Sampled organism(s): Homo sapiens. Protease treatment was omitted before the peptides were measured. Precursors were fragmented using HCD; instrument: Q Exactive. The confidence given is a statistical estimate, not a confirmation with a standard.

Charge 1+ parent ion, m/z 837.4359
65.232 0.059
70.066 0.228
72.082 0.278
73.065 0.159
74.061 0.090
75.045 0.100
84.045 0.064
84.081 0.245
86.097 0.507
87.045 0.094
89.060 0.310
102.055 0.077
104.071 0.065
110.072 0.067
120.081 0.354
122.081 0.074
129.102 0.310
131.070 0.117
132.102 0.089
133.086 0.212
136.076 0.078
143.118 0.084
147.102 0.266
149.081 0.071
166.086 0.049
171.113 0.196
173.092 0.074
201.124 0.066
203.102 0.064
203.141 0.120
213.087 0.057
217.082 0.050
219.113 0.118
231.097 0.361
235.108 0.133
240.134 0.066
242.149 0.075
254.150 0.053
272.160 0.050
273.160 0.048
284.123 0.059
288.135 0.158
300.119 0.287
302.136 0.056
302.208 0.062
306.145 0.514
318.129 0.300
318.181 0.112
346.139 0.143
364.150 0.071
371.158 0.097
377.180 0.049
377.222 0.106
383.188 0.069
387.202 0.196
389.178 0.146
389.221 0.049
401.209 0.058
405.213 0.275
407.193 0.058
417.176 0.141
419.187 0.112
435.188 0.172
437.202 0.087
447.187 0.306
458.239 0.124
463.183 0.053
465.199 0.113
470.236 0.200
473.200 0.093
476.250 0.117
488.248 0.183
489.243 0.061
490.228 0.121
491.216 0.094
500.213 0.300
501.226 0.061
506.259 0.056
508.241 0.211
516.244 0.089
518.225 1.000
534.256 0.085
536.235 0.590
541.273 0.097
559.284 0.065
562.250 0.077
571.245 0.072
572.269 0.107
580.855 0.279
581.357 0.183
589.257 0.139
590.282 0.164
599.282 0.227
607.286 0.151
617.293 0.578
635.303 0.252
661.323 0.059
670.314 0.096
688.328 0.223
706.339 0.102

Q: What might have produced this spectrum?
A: {"TESFAVAL": "very high"}

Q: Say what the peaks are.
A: 72.08 Imm-V | 74.06 a1 | 84.05 Imm-E-H2O | 86.10 Imm-L/I | 102.06 Imm-E | 120.08 Imm-F | 132.10 y1 | 203.10 a2 | 203.14 y2 | 231.10 b2 | 242.15 int. AVA | 288.14 int. SFA-H2O | 302.21 y3 | 306.15 int. SFA | 318.13 b3 | 318.18 int. FAV | 346.14 int. ESF-H2O | 364.15 int. ESF | 389.22 int. FAVA | 405.21 int. SFAV | 435.19 int. ESFA | 437.20 a4 | 447.19 b4-H2O | 465.20 b4 | 508.24 a5 | 518.23 b5-H2O | 536.24 b5 | 617.29 b6-H2O | 635.30 b6 | 688.33 b7-H2O | 706.34 b7

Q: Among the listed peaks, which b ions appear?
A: b2, b3, b4, b5, b6 and b7.